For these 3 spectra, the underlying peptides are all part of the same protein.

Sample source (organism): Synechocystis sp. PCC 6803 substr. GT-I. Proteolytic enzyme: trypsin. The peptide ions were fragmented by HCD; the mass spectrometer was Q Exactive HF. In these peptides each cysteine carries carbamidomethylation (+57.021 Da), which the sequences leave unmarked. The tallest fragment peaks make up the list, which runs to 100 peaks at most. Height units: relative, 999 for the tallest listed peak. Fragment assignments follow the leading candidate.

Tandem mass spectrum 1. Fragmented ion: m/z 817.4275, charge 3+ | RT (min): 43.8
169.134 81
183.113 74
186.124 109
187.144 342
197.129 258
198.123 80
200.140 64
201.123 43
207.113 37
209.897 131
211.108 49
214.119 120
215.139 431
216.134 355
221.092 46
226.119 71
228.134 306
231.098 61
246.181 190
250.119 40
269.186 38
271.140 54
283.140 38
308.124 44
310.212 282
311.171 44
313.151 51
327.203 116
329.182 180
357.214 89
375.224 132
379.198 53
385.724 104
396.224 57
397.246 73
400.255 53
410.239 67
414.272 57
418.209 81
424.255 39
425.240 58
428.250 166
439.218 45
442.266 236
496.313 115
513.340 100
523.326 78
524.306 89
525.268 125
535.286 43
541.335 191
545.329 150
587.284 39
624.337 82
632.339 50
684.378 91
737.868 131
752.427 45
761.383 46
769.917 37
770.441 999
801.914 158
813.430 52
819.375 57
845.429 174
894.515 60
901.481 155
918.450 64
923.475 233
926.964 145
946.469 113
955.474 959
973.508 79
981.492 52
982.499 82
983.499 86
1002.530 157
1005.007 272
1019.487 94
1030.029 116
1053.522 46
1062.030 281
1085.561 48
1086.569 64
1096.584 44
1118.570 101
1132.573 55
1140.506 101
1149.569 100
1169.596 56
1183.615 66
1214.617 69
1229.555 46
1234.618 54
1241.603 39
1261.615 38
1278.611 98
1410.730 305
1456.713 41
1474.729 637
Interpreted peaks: internal NV-28 186.12 | a2 187.14 | b2-18 197.13 | internal PQ-28 198.12 | internal LN-28 200.14 | internal NV 214.12 | b2 215.14 | internal SK 216.13 | internal GY 221.09 | internal PQ 226.12 | internal LN 228.13 | y2 246.18 | internal NVG 271.14 | internal PQG 283.14 | internal GYS 308.12 | b3-18 310.21 | internal TLN-18 311.17 | internal LNV 327.20 | internal TLN 329.18 | y3-18 357.21 | y3 375.22 | internal YSK 379.20 | y7^2+ 385.72 | internal PQGI 396.22 | a4 414.27 | b4-18 424.26 | b4-17 425.24 | internal TLNV 428.25 | b4 442.27 | a5 513.34 | b5-18 523.33 | b5-17 524.31 | internal PQGIE 525.27 | b5 541.34 | y5 545.33 | internal PQGIEV 624.34 | y13^2+ 737.87 | y7-18 752.43 | y14-64^2+ 769.92 | y7 770.44 | y14^2+ 801.91 | y15-64^2+ 813.43 | y15^2+ 845.43 | y8 901.48 | y16-17^2+ 918.45 | y17-64^2+ 923.48 | y16^2+ 926.96 | y17-18^2+ 946.47 | y17^2+ 955.47 | y9 1002.53 | y18^2+ 1005.01 | y19-64^2+ 1030.03 | y19-17^2+ 1053.52 | y19^2+ 1062.03 | y10-64 1085.56 | y20-64^2+ 1086.57 | y20^2+ 1118.57 | y10 1149.57 | y11 1278.61 | y13-64 1410.73 | y13-18 1456.71 | y13 1474.73
Sequence: LTLNVGYSKPVEM(+15.99)TMPQGIEVK
P(correct): 99%

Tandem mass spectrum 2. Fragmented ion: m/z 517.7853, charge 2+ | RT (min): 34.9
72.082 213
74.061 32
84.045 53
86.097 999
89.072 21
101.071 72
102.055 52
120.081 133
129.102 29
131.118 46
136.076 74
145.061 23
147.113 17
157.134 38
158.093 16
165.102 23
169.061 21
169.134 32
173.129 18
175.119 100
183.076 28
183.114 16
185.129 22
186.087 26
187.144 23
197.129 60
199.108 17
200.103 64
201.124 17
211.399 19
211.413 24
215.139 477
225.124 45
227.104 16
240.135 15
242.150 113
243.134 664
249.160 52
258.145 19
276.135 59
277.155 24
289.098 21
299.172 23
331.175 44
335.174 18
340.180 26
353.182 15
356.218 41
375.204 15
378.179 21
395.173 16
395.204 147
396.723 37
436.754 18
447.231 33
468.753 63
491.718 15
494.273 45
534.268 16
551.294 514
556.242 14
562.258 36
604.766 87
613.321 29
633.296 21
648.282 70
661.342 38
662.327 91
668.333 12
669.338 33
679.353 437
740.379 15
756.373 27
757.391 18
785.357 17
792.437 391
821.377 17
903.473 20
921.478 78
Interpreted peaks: V immonium 72.08 | E-18 immonium 84.05 | L/I immonium 86.10 | Q immonium 101.07 | E immonium 102.06 | Y immonium 136.08 | y1-17 158.09 | y1 175.12 | internal QG 186.09 | a2 215.14 | b2-18 225.12 | internal IQ 242.15 | b2 243.13 | internal IQG 299.17 | y6^2+ 340.18 | b3 356.22 | y3-17 378.18 | y3 395.20 | y7^2+ 396.72 | y4 494.27 | y5-17 534.27 | y5 551.29 | y6-17 662.33 | y6 679.35 | y7 792.44 | y8-18 903.47 | y8 921.48
Sequence: LEIQGVGYR
P(correct): 99%

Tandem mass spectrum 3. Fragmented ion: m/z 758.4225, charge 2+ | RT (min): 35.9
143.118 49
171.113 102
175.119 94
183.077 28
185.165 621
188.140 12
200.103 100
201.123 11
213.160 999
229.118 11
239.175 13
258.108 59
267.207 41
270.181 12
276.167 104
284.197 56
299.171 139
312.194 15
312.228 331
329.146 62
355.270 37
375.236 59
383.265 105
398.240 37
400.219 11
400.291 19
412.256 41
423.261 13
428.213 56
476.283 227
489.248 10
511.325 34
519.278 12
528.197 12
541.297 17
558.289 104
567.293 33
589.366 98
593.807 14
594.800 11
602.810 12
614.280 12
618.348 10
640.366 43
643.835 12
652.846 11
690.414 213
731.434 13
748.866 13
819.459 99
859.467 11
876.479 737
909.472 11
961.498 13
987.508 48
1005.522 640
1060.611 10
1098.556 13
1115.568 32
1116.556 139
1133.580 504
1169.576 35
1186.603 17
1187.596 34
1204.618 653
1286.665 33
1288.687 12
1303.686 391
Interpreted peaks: internal VA-28 143.12 | internal VA 171.11 | y1 175.12 | a2 185.17 | internal AQ 200.10 | internal TV 201.12 | b2 213.16 | internal QE 258.11 | y2 276.17 | internal IVA 284.20 | internal VAQ 299.17 | b3 312.23 | internal AQE 329.15 | a4 355.27 | y3 375.24 | b4 383.27 | internal IVAQ 412.26 | internal VAQE 428.21 | y4 476.28 | b5 511.33 | y10-18^2+ 558.29 | y10^2+ 567.29 | y5 589.37 | y11-18^2+ 593.81 | y11^2+ 602.81 | b6 640.37 | y12-17^2+ 643.84 | y6 690.41 | y7 819.46 | y8 876.48 | b9-18 909.47 | y9-18 987.51 | y9 1005.52 | y10-18 1115.57 | y10-17 1116.56 | y10 1133.58 | y11-18 1186.60 | y11-17 1187.60 | y11 1204.62 | y12-17 1286.67 | y12 1303.69
Sequence: VIVAQEGETITVTR
P(correct): 99%

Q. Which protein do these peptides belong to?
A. Large ribosomal subunit protein uL6 (rplF, P73306).

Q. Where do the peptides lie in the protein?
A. VIVAQEGETITVTR (41-54), LEIQGVGYR (87-95), LTLNVGYSKPVEMTMPQGIEVK (103-124).

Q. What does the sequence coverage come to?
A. Coverage: 45 of 179 residues, 25%.